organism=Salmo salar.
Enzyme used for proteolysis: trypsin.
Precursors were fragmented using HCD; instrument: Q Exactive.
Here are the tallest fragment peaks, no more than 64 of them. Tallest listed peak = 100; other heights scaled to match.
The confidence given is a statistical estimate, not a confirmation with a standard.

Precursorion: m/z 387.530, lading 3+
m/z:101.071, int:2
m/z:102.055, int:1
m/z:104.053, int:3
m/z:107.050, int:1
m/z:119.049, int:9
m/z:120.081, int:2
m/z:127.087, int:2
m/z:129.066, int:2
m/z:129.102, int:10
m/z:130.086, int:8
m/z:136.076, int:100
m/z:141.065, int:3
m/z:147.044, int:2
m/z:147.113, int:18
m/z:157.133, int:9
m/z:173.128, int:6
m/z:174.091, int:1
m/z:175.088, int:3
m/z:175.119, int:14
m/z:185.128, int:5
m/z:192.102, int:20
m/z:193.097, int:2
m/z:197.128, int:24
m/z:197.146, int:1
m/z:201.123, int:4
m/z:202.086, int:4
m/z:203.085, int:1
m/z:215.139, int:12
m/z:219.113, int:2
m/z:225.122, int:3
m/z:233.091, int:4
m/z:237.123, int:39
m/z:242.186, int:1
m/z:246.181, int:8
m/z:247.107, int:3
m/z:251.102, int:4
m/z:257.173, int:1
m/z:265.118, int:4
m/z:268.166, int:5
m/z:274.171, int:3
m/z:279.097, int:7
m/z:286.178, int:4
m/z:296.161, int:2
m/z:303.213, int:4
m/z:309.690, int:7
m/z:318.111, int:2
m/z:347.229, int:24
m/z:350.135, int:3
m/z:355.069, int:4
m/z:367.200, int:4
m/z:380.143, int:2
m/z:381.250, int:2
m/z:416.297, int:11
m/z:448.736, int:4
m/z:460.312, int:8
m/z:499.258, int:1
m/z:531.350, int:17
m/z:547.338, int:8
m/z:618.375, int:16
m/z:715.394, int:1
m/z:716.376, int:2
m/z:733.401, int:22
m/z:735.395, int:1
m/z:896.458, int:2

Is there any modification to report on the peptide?
No reportable modification.

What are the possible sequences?
- YTYDAMLKR (99%)

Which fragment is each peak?
imm(M)	104.053
imm(Y)	136.076
internal AM-28	175.088
y1	175.119
internal AM	203.085
a2	237.123
internal LK	242.186
b2-18	247.107
internal YD-28	251.102
b2	265.118
y4(2+)	274.171
internal YD	279.097
y2	303.213
y5(2+)	309.690
internal DAM	318.111
internal YDA	350.135
y6(2+)	367.200
internal TYD	380.143
y3	416.297
y7(2+)	448.736
y8(2+)	499.258
y4	547.338
y5	618.375
y6-18	715.394
y6-17	716.376
y6	733.401
y7	896.458

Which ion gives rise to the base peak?
Assignment for m/z 136.076: imm(Y), i.e. the immonium ion of tyrosine.